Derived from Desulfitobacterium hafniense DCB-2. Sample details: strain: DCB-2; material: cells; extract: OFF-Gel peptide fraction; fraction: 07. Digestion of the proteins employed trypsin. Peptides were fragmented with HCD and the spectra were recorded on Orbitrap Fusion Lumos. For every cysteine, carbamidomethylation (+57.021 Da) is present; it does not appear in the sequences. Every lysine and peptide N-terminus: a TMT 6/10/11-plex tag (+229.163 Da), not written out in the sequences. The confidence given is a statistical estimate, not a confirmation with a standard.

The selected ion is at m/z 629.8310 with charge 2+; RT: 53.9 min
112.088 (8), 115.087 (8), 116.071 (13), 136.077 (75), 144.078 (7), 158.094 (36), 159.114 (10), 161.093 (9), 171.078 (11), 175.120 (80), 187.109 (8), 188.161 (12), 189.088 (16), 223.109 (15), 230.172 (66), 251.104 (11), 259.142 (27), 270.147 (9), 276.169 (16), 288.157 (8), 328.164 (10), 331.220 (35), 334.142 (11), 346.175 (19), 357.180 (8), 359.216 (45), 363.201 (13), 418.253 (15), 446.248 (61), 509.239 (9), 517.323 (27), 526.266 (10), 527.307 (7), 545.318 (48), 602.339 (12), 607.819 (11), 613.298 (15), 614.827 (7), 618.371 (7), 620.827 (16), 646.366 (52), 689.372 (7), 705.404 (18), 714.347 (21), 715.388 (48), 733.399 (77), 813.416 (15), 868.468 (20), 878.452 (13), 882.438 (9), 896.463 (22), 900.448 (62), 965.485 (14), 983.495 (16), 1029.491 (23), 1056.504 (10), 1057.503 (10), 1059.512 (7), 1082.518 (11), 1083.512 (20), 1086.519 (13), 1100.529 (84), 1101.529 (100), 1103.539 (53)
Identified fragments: imm R-NH3 = 112.088; imm Y = 136.077; y1-NH3 = 158.094; int SV-CO = 159.114; int TS-CO = 161.093; int TS-H2O = 171.078; y1 = 175.120; int SV = 187.109; int TS = 189.088; int SY-CO = 223.109; intact tag = 230.172; int SY = 251.104; y2-NH3 = 259.142; int SVT-H2O = 270.147; y2 = 276.169; int SVT = 288.157; a1 = 331.220; y3-NH3 = 346.175; b1 = 359.216; y3 = 363.201; a2 = 418.253; b2 = 446.248; y4-NH3 = 509.239; a3 = 517.323; y4 = 526.266; b3-H2O = 527.307; b3 = 545.318; y5 = 613.298; a4 = 618.371; precursor-H2O^2 = 620.827; b4 = 646.366; a5 = 705.404; y6 = 714.347; b5-H2O = 715.388; b5 = 733.399; y7 = 813.416; a6 = 868.468; b6-H2O = 878.452; y8-H2O = 882.438; b6 = 896.463; y8 = 900.448; b7-H2O = 965.485; b7 = 983.495
Hits:
1. ESVTSYSTR (confidence 99%)
Calculated mass: 1257.6404 Da
Precursor error: +5.6 ppm
Share of listed intensity explained: 72%
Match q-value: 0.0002
From protein: UspA domain protein (Dhaf_4616, B8FXL6)
Taxon: Desulfitobacterium hafniense